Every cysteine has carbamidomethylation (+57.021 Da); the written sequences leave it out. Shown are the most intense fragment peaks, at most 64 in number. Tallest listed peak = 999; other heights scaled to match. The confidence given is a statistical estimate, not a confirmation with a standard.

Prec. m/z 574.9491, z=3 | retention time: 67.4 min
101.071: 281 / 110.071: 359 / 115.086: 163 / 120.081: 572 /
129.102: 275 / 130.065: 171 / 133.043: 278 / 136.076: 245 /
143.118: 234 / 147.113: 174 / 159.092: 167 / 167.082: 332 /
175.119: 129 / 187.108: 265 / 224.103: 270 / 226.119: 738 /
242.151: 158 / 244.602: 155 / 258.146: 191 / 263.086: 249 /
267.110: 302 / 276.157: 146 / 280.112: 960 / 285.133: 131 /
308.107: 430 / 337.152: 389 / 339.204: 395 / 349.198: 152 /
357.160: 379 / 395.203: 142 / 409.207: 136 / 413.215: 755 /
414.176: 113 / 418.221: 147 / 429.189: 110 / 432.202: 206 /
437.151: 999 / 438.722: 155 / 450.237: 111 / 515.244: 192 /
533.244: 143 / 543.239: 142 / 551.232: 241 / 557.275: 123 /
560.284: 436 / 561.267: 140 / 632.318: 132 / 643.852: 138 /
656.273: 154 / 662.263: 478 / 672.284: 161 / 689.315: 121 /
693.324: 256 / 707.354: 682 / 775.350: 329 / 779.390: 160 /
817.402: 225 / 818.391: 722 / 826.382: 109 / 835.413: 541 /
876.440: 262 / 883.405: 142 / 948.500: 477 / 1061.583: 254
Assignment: CFEPQLLQFFHEK
Confidence: 99%
Close rivals: -
PTMs: only the fixed ones | Elemental formula: C81H115N19O21S | Calculated monoisotopic mass: 1721.8236 Da | Precursor mass error: +1.1 ppm | Share of listed intensity explained: 66% | Bonds covered: 10 of 12 | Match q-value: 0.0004
Peak labels:
101.071: 281 "imm. Q" / 110.071: 359 "imm. H" / 115.086: 163 "unknown" / 120.081: 572 "imm. F" /
129.102: 275 "y1-H2O" / 130.065: 171 "unknown" / 133.043: 278 "a1" / 136.076: 245 "unknown" /
143.118: 234 "unknown" / 147.113: 174 "y1" / 159.092: 167 "unknown" / 167.082: 332 "unknown" /
175.119: 129 "unknown" / 187.108: 265 "unknown" / 224.103: 270 "unknown" / 226.119: 738 "internal-PQ" /
242.151: 158 "internal-QL" / 244.602: 155 "unknown" / 258.146: 191 "y2-H2O" / 263.086: 249 "unknown" /
267.110: 302 "internal-HE" / 276.157: 146 "y2" / 280.112: 960 "a2" / 285.133: 131 "internal-FH" /
308.107: 430 "b2" / 337.152: 389 "unknown" / 339.204: 395 "internal-PQL" / 349.198: 152 "unknown" /
357.160: 379 "unknown" / 395.203: 142 "y3-H2O" / 409.207: 136 "y6-H2O++" / 413.215: 755 "y3" /
414.176: 113 "internal-FHE" / 418.221: 147 "unknown" / 429.189: 110 "unknown" / 432.202: 206 "internal-FFH" /
437.151: 999 "b3" / 438.722: 155 "unknown" / 450.237: 111 "unknown" / 515.244: 192 "unknown" /
533.244: 143 "unknown" / 543.239: 142 "unknown" / 551.232: 241 "unknown" / 557.275: 123 "unknown" /
560.284: 436 "y4" / 561.267: 140 "unknown" / 632.318: 132 "unknown" / 643.852: 138 "y10++" /
656.273: 154 "unknown" / 662.263: 478 "b5" / 672.284: 161 "unknown" / 689.315: 121 "unknown" /
693.324: 256 "unknown" / 707.354: 682 "y5" / 775.350: 329 "b6" / 779.390: 160 "unknown" /
817.402: 225 "y6-H2O" / 818.391: 722 "y6-NH3" / 826.382: 109 "unknown" / 835.413: 541 "y6" /
876.440: 262 "unknown" / 883.405: 142 "unknown" / 948.500: 477 "y7" / 1061.583: 254 "y8"

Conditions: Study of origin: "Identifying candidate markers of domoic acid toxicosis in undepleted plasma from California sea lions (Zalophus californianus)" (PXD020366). Source species: Zalophus californianus. Re-analysis of undepleted plasma from California sea lions with or without chronic domoic acid toxicosis, to find candidate protein markers of the disease. 31 plasma samples (14 with toxicosis, 17 without) were analysed in randomized order by label-free shotgun proteomics, with a pooled sample as technical replicate. Recorded for this sample: material: plasma, undepleted. The proteins had been digested by trypsin. The mass spectrometer was Orbitrap Fusion Lumos.